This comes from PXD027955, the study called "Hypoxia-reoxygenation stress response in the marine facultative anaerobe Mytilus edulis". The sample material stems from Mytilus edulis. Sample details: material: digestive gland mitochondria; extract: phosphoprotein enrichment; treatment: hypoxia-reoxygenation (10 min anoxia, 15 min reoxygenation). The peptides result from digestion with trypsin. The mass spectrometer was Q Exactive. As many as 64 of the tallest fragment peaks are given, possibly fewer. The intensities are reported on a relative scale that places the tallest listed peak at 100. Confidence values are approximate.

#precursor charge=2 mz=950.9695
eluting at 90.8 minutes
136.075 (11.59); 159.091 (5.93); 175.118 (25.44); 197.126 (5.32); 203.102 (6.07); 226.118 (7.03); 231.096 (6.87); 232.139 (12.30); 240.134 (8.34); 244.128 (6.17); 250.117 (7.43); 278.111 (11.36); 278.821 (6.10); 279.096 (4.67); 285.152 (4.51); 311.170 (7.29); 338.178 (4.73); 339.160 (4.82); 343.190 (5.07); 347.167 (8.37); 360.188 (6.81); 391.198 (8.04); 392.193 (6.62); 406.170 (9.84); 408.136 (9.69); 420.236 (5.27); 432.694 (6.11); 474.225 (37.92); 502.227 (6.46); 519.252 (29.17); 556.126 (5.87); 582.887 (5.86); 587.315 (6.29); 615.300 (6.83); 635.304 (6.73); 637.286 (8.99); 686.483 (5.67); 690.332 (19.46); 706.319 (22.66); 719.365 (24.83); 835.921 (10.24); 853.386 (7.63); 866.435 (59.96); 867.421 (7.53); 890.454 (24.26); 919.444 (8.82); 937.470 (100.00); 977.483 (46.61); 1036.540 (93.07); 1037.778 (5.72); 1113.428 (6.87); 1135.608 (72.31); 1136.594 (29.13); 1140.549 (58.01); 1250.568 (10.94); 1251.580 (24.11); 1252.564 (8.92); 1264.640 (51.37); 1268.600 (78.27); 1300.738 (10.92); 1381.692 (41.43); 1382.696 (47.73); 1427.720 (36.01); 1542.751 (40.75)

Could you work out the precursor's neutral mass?
1899.924 Da, the result of (m/z minus 1.00728) times 2.

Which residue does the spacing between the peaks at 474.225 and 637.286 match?
The observed gap, 163.061, agrees with the residue mass of tyrosine (Y), 163.063.

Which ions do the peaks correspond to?
136.075 (imm. Y); 175.118 (y1+); 203.102 (a2+); 231.096 (b2+); 244.128 (int KD); 279.096 (int DY); 408.136 (int DYE); 474.225 (b4+); 615.300 (y5-NH3+); 635.304 (b11++); 637.286 (b5+); 719.365 (y6+); 835.921 (y14++); 866.435 (y7+); 937.470 (y8+); 1036.540 (y9+); 1135.608 (y10+); 1251.580 (b11-H2O+); 1252.564 (b11-NH3+); 1264.640 (y11+); 1427.720 (y12+); 1542.751 (y13+)

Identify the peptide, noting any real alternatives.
{"TEKDYEVVAFSNELTR": "confident"}